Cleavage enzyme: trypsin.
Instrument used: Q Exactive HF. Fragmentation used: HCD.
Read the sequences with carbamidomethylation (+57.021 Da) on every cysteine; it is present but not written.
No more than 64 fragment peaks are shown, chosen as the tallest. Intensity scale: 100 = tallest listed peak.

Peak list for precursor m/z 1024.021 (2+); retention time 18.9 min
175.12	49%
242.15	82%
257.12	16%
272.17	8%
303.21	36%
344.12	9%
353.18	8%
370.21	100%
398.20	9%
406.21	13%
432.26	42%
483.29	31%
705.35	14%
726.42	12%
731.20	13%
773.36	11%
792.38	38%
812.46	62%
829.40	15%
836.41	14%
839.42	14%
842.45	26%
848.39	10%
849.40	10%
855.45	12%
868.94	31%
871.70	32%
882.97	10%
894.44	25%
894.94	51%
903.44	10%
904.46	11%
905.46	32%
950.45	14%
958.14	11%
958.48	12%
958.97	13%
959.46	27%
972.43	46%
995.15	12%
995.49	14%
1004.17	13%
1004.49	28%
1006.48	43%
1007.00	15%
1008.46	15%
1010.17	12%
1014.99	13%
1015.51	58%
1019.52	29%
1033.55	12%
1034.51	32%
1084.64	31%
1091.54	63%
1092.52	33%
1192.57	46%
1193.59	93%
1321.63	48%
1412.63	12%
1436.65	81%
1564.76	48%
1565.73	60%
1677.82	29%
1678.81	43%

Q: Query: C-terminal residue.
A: It is arginine (R).

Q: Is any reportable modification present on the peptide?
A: Modifications to report: none.

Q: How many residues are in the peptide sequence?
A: It contains 18 residues.

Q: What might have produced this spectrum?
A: LQQLKDETGELSSADEKR (0.99)

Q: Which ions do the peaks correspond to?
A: 175.12 -> y1 +R; 303.21 -> y2 +K; 432.26 -> y3 +E; 705.35 -> y6 +SAD; 792.38 -> y7 +S; 905.46 -> y8 +L; 1034.51 -> y9 +E; 1091.54 -> y10 +G; 1192.57 -> y11 +T; 1321.63 -> y12 +E; 1436.65 -> y13 +D; 1564.76 -> y14 +K; 1677.82 -> y15 +L; 839.42 -> y15²⁺; 903.44 -> y16²⁺ +Q; 242.15 -> b2 +LQ; 370.21 -> b3 +Q; 483.29 -> b4 +L; 726.42 -> b6 +KD; 855.45 -> b7 +E; 894.44 -> y16-H2O²⁺; 894.94 -> y16-NH3²⁺; 958.48 -> y17-H2O²⁺; 958.97 -> y17-NH3²⁺; 353.18 -> b3-NH3; 1015.51 -> prec-NH3²⁺; 257.12 -> int. QQ; 959.46 -> y17-NH3²⁺ M+1

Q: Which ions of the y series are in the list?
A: y1, y2, y3, y6, y7, y8, y9, y10, y11, y12, y13, y14, y15 and y16.

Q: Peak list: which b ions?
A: b2, b3, b4, b6 and b7.

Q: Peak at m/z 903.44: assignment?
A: The peak at m/z 903.44 is the ion y16²⁺, which here means the last 16 residues (QLKDETGELSSADEKR), charge 2+.

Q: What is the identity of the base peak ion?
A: The m/z 370.21 peak is b3, meaning the first 3 residues (LQQ), charge 1+.